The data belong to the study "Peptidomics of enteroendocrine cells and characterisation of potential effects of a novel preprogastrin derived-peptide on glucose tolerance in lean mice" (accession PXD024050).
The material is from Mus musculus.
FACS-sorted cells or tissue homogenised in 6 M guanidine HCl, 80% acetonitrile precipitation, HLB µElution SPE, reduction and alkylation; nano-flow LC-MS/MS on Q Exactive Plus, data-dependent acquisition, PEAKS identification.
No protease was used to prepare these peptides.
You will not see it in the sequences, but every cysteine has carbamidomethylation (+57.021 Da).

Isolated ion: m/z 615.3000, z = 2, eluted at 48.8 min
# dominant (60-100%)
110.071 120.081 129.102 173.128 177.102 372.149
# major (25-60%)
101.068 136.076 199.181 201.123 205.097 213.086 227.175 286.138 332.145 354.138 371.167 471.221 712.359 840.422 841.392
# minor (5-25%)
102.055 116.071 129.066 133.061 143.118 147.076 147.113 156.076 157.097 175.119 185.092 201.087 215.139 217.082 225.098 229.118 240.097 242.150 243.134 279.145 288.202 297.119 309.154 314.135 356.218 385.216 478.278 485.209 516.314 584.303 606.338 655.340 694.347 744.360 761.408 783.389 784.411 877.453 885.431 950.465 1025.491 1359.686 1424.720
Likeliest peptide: GFGQGAGALVHSE [secure, 99%]
Modified residues: none
Formula: C53H80N16O18
Theoretical neutral mass: 1228.5836 Da
Precursor error: +1.5 ppm
Bond coverage: 8 of 12
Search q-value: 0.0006
Annotated peaks: 102.055 -> imm. E, 110.071 -> imm. H, 120.081 -> imm. F, 177.102 -> a2, 205.097 -> b2, 217.082 -> y2-H2O, 242.150 -> internal-GAL, 354.138 -> y3-H2O, 372.149 -> y3, 471.221 -> y4, 584.303 -> y5, 655.340 -> y6, 694.347 -> y7-H2O, 712.359 -> y7, 783.389 -> y8, 840.422 -> y9, 950.465 -> y10-H2O, 1025.491 -> y11